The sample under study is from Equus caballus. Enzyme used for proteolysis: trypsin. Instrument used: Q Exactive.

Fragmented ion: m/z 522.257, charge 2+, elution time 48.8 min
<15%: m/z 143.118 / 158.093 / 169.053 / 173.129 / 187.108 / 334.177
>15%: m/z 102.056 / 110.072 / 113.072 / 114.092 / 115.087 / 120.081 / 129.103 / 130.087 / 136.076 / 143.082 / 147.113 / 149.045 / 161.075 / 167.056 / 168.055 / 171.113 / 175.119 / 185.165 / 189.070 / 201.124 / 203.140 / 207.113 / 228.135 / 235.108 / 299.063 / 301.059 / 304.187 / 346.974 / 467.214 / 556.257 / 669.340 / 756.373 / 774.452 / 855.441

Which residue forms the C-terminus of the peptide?
R, arginine.

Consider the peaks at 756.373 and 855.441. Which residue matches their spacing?
Measured gap 99.068 versus residue mass 99.068: a match to valine (V).

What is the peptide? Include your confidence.
GMVSIMSYR [99%]

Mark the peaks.
136.076 is imm. Y; 756.373 is y_6; 175.119 is y_1; 161.075 is a_2; 189.070 is b_2; 556.257 is y_4; 855.441 is y_7; 669.340 is y_5; 158.093 is y_1-NH3

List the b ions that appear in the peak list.
b2.

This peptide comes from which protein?
Complement C5 (C5, A0A9L0RMF3), residues 1052 to 1060.